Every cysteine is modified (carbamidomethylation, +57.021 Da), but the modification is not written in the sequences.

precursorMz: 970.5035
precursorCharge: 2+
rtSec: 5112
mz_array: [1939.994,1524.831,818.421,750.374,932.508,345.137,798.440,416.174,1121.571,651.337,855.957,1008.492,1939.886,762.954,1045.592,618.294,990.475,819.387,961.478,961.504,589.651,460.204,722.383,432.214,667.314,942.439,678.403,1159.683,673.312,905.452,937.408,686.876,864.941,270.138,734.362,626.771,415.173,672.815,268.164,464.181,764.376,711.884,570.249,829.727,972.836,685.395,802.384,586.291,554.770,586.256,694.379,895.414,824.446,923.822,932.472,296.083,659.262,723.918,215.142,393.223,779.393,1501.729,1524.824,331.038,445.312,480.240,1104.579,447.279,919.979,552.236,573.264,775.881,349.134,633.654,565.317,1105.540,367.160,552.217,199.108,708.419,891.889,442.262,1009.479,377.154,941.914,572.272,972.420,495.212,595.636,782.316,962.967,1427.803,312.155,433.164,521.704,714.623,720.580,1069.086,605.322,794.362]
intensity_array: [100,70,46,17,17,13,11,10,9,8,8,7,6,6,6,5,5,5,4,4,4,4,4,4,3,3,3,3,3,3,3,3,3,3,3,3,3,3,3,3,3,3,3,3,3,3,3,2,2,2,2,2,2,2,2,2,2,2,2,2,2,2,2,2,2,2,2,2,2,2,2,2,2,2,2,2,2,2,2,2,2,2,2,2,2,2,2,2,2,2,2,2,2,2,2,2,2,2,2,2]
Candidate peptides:
#1 TQDAPGPDLILPASIEFR, almost certain, 99%
Mods: none | Backbone bonds with an ion: 13 of 17 | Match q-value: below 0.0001 | Protein match: Afadin (AFDN, A0A3Q1M9W3) | Position in protein: 577-594 | Organism: Bos taurus | Residues the ladder does not order: S14-R18
Labelled peaks: 345.14 -> b3 | 367.16 -> internal PGPD | 416.17 -> b4 | 480.24 -> internal PGPDL | 495.21 -> b5-H2O | 552.24 -> b6-H2O | 570.25 -> b6 | 651.34 -> y5 | 667.31 -> b7 | 722.38 -> y6 | 782.32 -> b8 | 798.44 -> y15++ | 855.96 -> y16++ | 895.41 -> b9 | 919.98 -> y17++ | 932.51 -> y8 | 961.50 -> parent-H2O++ | 990.48 -> b10-H2O | 1008.49 -> b10 | 1045.59 -> y9 | 1104.58 -> b11-NH3 | 1121.57 -> b11 | 1427.80 -> y13 | 1524.83 -> y14 | 1939.99 -> parent

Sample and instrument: The biological material was derived from Bos taurus. Protein digestion was performed with trypsin. The experiment used timsTOF as its mass spectrometer.